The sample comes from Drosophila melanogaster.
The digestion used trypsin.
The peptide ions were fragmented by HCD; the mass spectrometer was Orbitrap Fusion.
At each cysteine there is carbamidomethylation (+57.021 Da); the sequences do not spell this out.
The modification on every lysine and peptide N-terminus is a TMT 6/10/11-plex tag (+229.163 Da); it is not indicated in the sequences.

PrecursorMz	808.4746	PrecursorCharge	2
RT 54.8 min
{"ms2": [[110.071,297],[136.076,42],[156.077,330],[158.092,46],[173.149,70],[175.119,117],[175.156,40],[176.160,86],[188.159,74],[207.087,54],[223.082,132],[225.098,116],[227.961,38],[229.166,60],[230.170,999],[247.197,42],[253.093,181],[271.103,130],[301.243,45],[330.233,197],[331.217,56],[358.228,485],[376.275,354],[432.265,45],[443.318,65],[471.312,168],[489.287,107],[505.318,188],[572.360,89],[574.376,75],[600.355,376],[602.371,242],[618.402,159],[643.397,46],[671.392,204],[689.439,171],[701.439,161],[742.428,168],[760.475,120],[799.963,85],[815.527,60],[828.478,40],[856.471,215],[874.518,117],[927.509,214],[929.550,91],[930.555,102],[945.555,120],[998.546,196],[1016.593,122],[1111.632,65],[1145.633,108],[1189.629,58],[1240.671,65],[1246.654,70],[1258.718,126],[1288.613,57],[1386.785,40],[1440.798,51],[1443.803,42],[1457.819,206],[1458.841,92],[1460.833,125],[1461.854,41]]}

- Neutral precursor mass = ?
  A neutral mass of 1614.935 Da follows from (m/z − 1.00728) × 2.

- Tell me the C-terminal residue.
  K = lysine.

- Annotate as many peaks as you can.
  376.28 y1, 505.32 y2, 618.40 y3, 689.44 y4, 760.48 y5, 874.52 y6, 945.56 y7, 1016.59 y8, 1145.63 y9, 1258.72 y10, 358.23 b1, 471.31 b2, 600.36 b3, 671.39 b4, 742.43 b5, 856.47 b6, 927.51 b7, 998.55 b8, 1111.63 b9, 1240.67 b10, 330.23 a1, 443.32 a2, 572.36 a3, 643.40 a4, 828.48 a6, 799.96 p-NH3 2+, 230.17 cleaved tag

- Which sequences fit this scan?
  QLEAANAALEK (almost certain)

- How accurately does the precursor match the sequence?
  The deviation from the calculated m/z of 808.4746 is 0.0 ppm.

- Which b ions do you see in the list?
  b1, b2, b3, b4, b5, b6, b7, b8, b9 and b10.

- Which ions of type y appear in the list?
  y1, y2, y3, y4, y5, y6, y7, y8, y9 and y10.

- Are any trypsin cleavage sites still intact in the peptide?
  Count: 0.